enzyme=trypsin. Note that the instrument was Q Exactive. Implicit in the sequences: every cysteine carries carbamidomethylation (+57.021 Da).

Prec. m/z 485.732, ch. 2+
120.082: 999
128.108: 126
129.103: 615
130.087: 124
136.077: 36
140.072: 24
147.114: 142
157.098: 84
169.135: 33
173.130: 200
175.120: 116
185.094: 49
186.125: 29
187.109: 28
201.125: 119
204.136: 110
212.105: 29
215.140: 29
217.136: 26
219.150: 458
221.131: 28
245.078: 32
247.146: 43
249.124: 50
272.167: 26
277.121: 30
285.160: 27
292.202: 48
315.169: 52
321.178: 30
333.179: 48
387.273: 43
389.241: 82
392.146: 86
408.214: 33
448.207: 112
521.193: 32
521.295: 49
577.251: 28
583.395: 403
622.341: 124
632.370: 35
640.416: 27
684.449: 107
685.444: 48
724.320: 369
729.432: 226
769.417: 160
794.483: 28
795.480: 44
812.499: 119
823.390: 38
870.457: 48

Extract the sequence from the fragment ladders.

Precursor: m/z 485.732; charge: 2+; neutral mass: 969.449 Da.

Stepping through the y ions from the C-terminus, beginning from water plus a proton (19.018):
y1 147.114: +128.096 = K
y2 204.136: +57.022 = G
y3 333.179: +129.043 = E
y4 448.207: +115.028 = D
y5 577.251: +129.044 = E
y6 724.320: +147.069 = F
y7 823.390: +99.070 = V
From the end of the y ladder to the whole peptide (MH+): 147.07 = F

The peptide matched here is FVFEDEGK; its mass is calculated as 969.444 Da.

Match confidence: very strong
Labelled peaks: 120.08 imm(F), 129.10 y1-H2O, 130.09 y1-NH3, 147.11 y1, 186.13 y2-H2O, 187.11 y2-NH3, 204.14 y2, 219.15 a2, 245.08 internal-ED, 247.15 b2, 249.12 internal-FE-CO, 277.12 internal-FE, 315.17 y3-H2O, 333.18 y3, 392.15 internal-FED, 448.21 y4, 521.19 internal-FEDE, 577.25 y5, 724.32 y6, 823.39 y7